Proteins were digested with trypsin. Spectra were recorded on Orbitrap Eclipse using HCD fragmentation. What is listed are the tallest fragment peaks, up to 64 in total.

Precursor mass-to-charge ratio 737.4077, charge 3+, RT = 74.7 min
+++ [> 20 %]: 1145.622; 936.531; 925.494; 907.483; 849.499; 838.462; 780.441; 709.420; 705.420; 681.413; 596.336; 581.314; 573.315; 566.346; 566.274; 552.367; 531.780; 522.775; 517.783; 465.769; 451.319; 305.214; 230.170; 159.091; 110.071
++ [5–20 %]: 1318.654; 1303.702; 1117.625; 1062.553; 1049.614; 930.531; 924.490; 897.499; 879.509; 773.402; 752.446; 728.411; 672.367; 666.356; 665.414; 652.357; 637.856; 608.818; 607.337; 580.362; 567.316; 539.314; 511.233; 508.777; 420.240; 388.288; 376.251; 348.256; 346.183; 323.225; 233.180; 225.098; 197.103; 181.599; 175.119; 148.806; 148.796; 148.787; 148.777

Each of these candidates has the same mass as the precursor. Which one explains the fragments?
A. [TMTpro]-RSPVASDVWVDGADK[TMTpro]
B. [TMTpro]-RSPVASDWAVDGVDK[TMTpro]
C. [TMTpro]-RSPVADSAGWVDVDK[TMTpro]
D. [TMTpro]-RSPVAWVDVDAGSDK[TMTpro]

Candidate C.

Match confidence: near certain
Peak identities: 451.319 [y1+] | 566.346 [y2+] | 665.414 [y3+] | 780.441 [y4+] | 879.509 [y5+] | 930.531 [b6+] | 465.769 [b6++] | 1145.622 [b9+] | 573.315 [b9++] | 666.356 [b10++] | 773.402 [b12++] | 1117.625 [a9+] | 159.091 [Imm-W] | 305.214 [intact tag]
Further peaks fit a co-eluting peptide: [TMTpro]-AYGIESHVLSPAETK[TMTpro], charge 3, m/z 737.42; its peaks: 539.314 [b2+] | 552.367 [y2+] | 596.336 [b3+] | 681.413 [y3+] | 709.420 [b4+] | 752.446 [y4+] | 838.462 [b5+] | 849.499 [y5+] | 925.494 [b6+] | 936.531 [y6+] | 1049.614 [y7+] | 1062.553 [b7+]